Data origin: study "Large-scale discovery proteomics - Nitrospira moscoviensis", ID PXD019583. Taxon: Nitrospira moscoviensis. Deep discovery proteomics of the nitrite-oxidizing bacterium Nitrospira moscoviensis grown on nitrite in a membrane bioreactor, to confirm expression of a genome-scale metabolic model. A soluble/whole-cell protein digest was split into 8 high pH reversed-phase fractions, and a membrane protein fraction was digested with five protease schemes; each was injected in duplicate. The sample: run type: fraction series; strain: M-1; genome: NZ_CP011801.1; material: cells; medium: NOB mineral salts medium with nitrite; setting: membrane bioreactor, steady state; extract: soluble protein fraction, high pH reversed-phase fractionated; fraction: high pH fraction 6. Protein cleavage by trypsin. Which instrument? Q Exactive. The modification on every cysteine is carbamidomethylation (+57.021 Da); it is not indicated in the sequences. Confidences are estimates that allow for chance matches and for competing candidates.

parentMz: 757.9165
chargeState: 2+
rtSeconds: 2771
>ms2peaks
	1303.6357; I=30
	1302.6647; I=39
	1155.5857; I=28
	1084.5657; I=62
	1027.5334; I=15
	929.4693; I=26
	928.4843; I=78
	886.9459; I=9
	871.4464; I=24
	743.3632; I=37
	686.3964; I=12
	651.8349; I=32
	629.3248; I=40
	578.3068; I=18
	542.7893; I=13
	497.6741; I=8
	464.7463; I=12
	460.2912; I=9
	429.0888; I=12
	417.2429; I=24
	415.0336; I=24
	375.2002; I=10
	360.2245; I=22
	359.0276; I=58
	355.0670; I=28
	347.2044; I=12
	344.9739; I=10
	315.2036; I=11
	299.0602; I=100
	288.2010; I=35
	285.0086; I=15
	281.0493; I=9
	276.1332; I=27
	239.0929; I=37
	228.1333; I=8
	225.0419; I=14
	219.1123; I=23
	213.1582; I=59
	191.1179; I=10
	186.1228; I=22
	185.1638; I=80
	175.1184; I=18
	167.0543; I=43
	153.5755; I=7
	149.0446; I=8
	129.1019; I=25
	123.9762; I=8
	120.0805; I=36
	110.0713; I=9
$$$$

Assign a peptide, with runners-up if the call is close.
  IVFAGVGKNPDEIR [very high, 99%]

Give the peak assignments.
185.1638: a2; 928.4843: y8; 1084.5657: y10; 213.1582: b2; 629.3248: y5; 1302.6647: y12; 743.3632: y6; 120.0805: imm(F); 288.2010: y2; 651.8349: y12^2; 1155.5857: y11; 276.1332: FAG internal; 871.4464: y7; 417.2429: y3; 219.1123: FA internal; 360.2245: b3; 186.1228: GK internal; 578.3068: y11^2; 175.1184: y1; 1027.5334: y9; 542.7893: y10^2; 464.7463: y8^2; 191.1179: FA-CO internal; 375.2002: VFAG internal; 228.1333: AGV internal

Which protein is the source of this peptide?
Diaminopimelate decarboxylase (lysA, A0A0K2G781), residues 99 to 112.

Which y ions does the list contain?
y1, y2, y3, y5, y6, y7, y8, y9, y10, y11 and y12.